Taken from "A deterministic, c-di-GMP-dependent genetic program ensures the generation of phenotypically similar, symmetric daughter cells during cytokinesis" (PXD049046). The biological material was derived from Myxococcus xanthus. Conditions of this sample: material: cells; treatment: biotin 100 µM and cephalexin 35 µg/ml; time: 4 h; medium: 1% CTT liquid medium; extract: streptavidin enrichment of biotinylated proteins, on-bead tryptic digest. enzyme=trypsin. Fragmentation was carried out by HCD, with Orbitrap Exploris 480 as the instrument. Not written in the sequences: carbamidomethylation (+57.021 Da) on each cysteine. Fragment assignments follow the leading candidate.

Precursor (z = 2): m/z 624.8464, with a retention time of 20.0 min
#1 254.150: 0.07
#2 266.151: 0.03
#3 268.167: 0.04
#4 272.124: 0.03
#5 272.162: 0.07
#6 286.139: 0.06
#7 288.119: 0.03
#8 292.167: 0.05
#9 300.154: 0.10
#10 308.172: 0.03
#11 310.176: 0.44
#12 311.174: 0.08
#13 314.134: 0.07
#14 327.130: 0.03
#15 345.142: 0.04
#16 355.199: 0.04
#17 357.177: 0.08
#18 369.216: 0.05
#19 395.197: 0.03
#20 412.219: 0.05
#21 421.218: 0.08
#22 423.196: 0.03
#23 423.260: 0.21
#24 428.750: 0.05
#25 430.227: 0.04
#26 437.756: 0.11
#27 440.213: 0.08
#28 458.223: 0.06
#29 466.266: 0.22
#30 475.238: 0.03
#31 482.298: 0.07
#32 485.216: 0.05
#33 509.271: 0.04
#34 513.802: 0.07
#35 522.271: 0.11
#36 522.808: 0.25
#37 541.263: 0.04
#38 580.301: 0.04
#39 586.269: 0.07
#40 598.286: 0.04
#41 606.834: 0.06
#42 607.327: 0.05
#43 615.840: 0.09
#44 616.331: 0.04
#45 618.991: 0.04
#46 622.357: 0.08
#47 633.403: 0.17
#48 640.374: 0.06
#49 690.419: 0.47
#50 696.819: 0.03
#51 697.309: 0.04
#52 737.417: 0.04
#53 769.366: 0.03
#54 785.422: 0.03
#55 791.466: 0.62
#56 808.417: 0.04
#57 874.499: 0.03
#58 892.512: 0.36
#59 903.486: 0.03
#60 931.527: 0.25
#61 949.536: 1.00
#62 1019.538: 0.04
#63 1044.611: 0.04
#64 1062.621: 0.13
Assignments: 310.176: y2 +YK | 423.260: y3 +I | 633.403: y5 +PI | 690.419: y6 +G | 791.466: y7 +T | 892.512: y8 +T | 949.536: y9 +G | 1062.621: y10 +L | 300.154: b3 +ADL | 357.177: b4 +G | 458.223: b5 +T | 292.167: y2-18 | 874.499: y8-18 | 437.756: y8-18^2 | 931.527: y9-18 | 466.266: y9-18^2 | 1044.611: y10-18 | 522.808: y10-18^2 | 440.213: b5-18 | 541.263: b6-18 | 598.286: b7-18 | 808.417: b9-18 | 272.162: a3 | 430.227: a5 | 615.840: precursor-18^2 | 616.331: precursor-17^2 | 268.167: int(GPI) | 286.139: int(DLG) | 369.216: int(TGPI)
Ranked matches:
  ADLGTTGPIIYK | very high, 99%
Calculated mass: 1247.6762 Da
Cleavages seen: 8 of 11
Protein match: Uncharacterized protein (BHS09_24375, A0AAE6KU39)
Residues: 203-214
Observed mass: 1247.678 Da
Order not shown by the fragments: A1-D2, P8-I9, Y11-K12